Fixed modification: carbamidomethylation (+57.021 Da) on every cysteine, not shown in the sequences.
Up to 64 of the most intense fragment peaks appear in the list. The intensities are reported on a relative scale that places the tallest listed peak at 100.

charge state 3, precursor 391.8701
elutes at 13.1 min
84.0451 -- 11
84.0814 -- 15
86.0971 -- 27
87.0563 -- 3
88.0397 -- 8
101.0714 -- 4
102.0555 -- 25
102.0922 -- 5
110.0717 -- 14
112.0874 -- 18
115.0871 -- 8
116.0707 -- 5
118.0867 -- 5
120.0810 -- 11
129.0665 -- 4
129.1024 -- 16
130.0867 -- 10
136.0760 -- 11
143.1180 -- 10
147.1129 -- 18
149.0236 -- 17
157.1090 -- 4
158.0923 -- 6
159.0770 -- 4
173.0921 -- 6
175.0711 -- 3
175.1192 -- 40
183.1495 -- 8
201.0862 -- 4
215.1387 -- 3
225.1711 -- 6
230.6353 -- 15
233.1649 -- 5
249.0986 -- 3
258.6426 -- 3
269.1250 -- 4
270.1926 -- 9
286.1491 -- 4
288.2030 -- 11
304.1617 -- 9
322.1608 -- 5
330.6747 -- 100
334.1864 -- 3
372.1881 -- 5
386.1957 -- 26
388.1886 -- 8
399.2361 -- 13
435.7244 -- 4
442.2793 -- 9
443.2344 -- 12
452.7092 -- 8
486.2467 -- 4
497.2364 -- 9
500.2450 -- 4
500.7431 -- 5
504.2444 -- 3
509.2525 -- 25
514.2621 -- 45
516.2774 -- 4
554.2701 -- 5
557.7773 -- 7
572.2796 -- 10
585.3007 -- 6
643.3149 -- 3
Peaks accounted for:
175.1192	y1
304.1617	y2
230.6353	y3++
330.6747	y5++
388.1886	y6++
452.7092	y7++
509.2525	y8++
270.1926	b2
399.2361	b3
514.2621	b4
585.3007	b5
435.7244	b7++
500.2450	b8++
157.1090	y1-H2O
158.0923	y1-NH3
286.1491	y2-H2O
443.2344	y3-NH3
572.2796	y4-NH3
643.3149	y5-NH3
322.1608	y5-NH3++
500.7431	y8-NH3++
497.2364	b4-NH3
386.1957	parent-NH3+++
173.0921	int(AE-CO)
201.0862	int(AE)
84.0451	Imm-E-H2O
86.0971	Imm-L/I
88.0397	Imm-D
102.0555	Imm-E
112.0874	Imm-R-NH3
Leading candidate: RLEDAERER
Certainty: confident, 99%
Modified residues: none; Formula: C46H80N18O18; Backbone bonds with an ion: 8 of 8; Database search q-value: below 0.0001; Protein: Paramyosin (unc-15, P10567); Location: 245-253; Protein's organism: Caenorhabditis elegans

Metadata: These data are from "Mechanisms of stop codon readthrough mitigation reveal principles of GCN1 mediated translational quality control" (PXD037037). Species listed for the study: Caenorhabditis elegans and Homo sapiens. Proteins were cut into peptides with trypsin. Instrument and fragmentation method: Q Exactive HF, HCD.